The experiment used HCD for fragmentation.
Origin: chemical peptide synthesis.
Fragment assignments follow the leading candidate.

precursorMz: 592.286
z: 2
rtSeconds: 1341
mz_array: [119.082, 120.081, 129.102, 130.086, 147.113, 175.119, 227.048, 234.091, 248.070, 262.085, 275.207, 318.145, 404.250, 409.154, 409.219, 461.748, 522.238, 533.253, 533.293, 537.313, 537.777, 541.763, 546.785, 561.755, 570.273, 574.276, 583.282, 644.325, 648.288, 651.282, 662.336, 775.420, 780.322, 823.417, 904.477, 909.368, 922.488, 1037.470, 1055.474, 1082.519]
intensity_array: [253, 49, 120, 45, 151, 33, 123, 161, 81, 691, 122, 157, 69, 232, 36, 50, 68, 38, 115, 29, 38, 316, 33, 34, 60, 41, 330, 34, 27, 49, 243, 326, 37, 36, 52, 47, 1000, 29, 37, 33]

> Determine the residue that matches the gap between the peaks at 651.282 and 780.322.
Gap: 129.040 | Match: glutamate (E) | Residue mass: 129.043

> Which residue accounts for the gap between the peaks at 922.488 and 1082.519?
A residue mass of 160.031, that of cysteine (C) with carbamidomethylation, matches the observed gap of 160.031.

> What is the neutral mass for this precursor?
The calculation (m/z − 1.00728) × 2 returns 1182.557 Da.

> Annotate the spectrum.
147.113 y1; 275.207 y2; 404.250 y3; 533.293 y4; 662.336 y5; 775.420 y6; 922.488 y7; 461.748 y7++; 1082.519 y8; 541.763 y8++; 262.085 b2; 409.154 b3; 522.238 b4; 651.282 b5; 780.322 b6; 909.368 b7; 1037.470 b8; 129.102 y1-H2O; 130.086 y1-NH3; 644.325 y5-H2O; 904.477 y7-H2O; 533.253 y8-NH3++; 234.091 a2; 583.282 p-H2O++; 120.081 imm F

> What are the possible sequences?
TC[Carbamidomethyl]FLEEEKK
Conf.: 99%
Other possibilities: none found

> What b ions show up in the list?
b2, b3, b4, b5, b6, b7 and b8.